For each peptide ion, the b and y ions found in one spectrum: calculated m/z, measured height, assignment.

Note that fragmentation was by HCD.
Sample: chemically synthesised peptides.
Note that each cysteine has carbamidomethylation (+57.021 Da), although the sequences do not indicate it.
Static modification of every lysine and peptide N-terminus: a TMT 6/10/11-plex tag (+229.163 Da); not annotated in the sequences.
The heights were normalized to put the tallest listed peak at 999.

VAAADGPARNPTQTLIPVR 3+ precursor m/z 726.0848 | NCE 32
175.119 91 y1
329.239 45 b1
371.240 45 y3
576.820 45 b10++
657.377 500 b5
760.439 999 y14++
846.965 45 b15++
903.507 45 b16++

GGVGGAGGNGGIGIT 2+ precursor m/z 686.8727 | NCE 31
120.066 64 y1
233.150 74 y2
290.171 32 y3
344.213 21 b2
443.282 191 b3
500.303 128 b4
557.324 149 b5
628.362 340 b6
685.383 138 b7
742.405 159 b8
856.447 223 b9
913.469 117 b10
970.490 999 b11
1083.574 255 b12
1140.596 584 b13

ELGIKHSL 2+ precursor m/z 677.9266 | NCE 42
110.071 330 H immonium
132.102 50 y1
356.193 280 y3
359.213 999 b1
472.297 360 b2
500.334 390 b5++
529.318 929 b3
568.863 300 b6++
612.379 160 b7++
642.402 609 b4
713.451 450 y4
826.535 120 y5
883.556 260 y6
996.640 160 y7

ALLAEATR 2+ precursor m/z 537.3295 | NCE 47
175.119 999 y1
276.167 120 y2
301.207 789 b1
347.204 390 y3
414.291 889 b2
476.246 60 y4
527.375 859 b3
547.283 150 y5
598.413 699 b4
660.367 140 y6
727.455 509 b5
773.452 130 y7
798.492 70 b6

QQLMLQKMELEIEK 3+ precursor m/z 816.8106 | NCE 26
358.229 239 b1
376.276 717 y1
486.287 152 b2
505.318 282 y2
599.371 109 b3
618.402 326 y3
664.910 369 b7++
730.412 369 b4
739.439 261 y8++
747.445 261 y4
794.951 999 b9++
803.468 261 y9++
843.496 130 b5
851.493 413 b10++
860.010 239 y10++
860.529 434 y5
916.015 652 b11++
925.530 261 y11++
971.555 87 b6
972.557 326 b12++
982.072 217 y12++
989.572 152 y6
1037.078 391 b13++
1046.102 413 y13++
1120.612 130 y7

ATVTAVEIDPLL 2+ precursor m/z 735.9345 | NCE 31
245.186 182 y2
301.207 45 b1
342.239 999 y3
402.255 114 b2
457.266 182 y4
501.323 204 b3
602.371 227 b4
673.408 704 b5
772.477 636 b6
901.519 795 b7
1014.603 250 b8
1129.630 976 b9

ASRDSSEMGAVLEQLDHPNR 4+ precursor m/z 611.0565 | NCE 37
175.119 140 y1
262.140 120 y4++
289.162 40 y2
301.207 20 b1
319.654 30 y5++
330.187 40 b4++
376.196 30 y6++
386.215 480 y3
431.230 30 y11+++
440.225 20 y7++
481.741 80 b7++
504.746 20 y8++
523.274 500 y4
547.261 50 b8++
561.289 20 y9++
575.772 270 b9++
611.290 999 b10++
638.300 180 y5
660.824 889 b11++
674.852 30 y12++
686.004 20 b17+++
717.366 300 b12++
751.385 120 y6
781.888 230 b13++
845.917 100 b14++
879.443 90 y7
959.973 70 b16++
1008.486 70 y8
1121.570 20 y9
1221.573 40 b10
1320.641 30 b11

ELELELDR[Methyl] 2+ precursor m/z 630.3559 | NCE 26
189.135 999 y1
304.162 10 y2
359.213 190 b1
417.246 230 y3
472.297 60 b2
546.288 30 y4
601.339 220 b3
659.372 150 y5
714.424 80 b4
788.415 30 y6
843.466 210 b5
901.499 80 y7
956.550 60 b6
1071.577 430 b7